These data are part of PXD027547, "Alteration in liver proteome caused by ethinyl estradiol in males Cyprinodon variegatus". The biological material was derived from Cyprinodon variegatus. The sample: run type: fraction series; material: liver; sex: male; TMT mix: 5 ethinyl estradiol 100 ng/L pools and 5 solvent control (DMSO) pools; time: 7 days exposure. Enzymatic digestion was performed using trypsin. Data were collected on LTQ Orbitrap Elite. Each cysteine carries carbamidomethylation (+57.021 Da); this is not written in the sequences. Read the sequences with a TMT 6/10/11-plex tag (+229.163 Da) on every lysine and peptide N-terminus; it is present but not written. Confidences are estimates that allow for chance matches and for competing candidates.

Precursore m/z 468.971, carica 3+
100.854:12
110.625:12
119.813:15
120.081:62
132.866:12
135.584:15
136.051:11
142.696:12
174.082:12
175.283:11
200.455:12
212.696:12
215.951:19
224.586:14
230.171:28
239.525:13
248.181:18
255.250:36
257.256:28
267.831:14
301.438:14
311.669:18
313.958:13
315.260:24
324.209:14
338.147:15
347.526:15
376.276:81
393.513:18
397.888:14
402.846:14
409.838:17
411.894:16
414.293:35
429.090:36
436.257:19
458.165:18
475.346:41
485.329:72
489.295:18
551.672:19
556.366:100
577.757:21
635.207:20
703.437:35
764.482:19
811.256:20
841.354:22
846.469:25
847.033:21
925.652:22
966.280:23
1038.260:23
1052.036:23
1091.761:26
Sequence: IAAAFNLVK (prob. 0.98)
Molecular formula: C61[13C]8H115N13[15N]2O15
Theoretical neutral mass: 1403.8906 Da
Bonds covered: 6 of 8
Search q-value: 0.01
Marked peaks:
376.28  y1
475.35  y2
414.29  b2
485.33  b3
556.37  b4
703.44  b5
315.26  a1
120.08  F immonium
230.17  cleaved tag